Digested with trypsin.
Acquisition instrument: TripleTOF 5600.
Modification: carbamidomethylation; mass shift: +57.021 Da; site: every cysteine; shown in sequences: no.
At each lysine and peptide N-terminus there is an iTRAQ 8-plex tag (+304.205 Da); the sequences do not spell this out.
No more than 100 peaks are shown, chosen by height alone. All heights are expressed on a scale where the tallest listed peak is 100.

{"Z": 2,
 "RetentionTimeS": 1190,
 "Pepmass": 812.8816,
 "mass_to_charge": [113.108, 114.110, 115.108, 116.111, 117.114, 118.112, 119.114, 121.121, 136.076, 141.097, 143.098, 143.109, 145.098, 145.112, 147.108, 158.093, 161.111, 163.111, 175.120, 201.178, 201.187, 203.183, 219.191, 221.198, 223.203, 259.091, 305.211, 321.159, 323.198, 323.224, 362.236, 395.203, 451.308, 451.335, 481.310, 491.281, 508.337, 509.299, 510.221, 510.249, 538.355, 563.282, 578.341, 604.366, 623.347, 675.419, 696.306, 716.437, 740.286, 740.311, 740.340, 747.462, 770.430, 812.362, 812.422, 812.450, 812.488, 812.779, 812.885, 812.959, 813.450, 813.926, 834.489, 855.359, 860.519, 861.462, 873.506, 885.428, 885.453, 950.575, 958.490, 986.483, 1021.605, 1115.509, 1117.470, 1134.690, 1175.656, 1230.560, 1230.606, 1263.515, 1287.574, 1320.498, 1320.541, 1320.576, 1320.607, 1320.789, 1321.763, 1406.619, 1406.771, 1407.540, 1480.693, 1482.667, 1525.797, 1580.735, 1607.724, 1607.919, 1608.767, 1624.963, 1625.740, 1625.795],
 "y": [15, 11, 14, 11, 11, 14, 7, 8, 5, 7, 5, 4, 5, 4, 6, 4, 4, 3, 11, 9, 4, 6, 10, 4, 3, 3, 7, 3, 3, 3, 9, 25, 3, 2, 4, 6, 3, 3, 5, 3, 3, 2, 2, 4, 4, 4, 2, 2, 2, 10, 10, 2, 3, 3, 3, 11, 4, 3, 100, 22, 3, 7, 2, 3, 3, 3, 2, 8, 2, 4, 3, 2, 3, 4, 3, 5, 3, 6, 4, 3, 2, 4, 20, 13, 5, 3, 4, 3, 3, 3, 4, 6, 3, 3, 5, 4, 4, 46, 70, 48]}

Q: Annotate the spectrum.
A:
175.120,y1
395.203,y3
510.221,y4
740.311,y6
855.359,y7
1263.515,y10
362.236,b1
509.299,b2
623.347,b3
885.453,b5
986.483,b6
1115.509,b7
1230.560,b8
1287.574,b9
158.093,y1-17
321.159,y2-17
481.310,a2
958.490,a6
812.885,parent^2
136.076,imm Y
305.211,intact tag
113.108,reporter
114.110,reporter
115.108,reporter
116.111,reporter
117.114,reporter
118.112,reporter
119.114,reporter
121.121,reporter

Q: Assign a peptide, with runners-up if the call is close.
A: GFNFDTEDGYR
Confidence: near certain, 99%

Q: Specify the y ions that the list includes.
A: y1, y3, y4, y6, y7 and y10.

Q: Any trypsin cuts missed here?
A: Count: 0.

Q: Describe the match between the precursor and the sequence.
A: The theoretical value, m/z 812.8809, yields a relative error of +0.9 ppm.

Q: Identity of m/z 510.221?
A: What appears at m/z 510.221 is y4, namely the last 4 residues (DGYR), charge 1+.